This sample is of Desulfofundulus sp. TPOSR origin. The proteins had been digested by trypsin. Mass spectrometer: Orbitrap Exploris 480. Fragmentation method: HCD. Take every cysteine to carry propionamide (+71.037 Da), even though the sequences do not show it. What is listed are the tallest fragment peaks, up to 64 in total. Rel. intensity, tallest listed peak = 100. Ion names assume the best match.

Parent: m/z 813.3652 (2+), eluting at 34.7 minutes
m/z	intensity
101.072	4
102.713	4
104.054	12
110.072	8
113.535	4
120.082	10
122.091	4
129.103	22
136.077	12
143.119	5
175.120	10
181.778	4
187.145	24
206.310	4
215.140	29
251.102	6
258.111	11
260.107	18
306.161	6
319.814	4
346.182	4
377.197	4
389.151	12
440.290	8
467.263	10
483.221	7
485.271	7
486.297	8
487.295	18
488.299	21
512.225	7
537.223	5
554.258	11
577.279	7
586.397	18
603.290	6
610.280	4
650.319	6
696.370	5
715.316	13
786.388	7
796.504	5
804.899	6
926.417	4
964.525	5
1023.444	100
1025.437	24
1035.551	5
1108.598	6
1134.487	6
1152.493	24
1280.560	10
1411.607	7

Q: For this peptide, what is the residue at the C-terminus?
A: Arginine, written R.

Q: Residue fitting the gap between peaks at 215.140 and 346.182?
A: The residue mass of methionine (M) is 131.040, which matches the gap of 131.042.

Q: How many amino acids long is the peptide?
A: Its length is 14 residues.

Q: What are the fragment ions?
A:
y1	175.120
y2	306.161
y3	377.197
y5	577.279
y9	1023.444
y9++	512.225
y10	1152.493
y11	1280.560
y12	1411.607
b2	215.140
b3	346.182
b5	603.290
y10-H2O	1134.487
a2	187.145
int QE	258.111
int MQ	260.107
int MQE	389.151
imm(Q)	101.072
imm(M)	104.054

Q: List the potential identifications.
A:
1) TLMQEPMSMAEAMR (99%)

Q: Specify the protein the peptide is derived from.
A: Ferredoxin oxidoreductase (GFC01_08280, A0A6N7IS17, Desulfofundulus thermobenzoicus), residues 91 to 104 (other genes whose proteins hold it: 1).

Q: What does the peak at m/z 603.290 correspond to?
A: What appears at m/z 603.290 is b5, namely the first 5 residues (TLMQE), charge 1+.

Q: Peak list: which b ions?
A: b2, b3 and b5.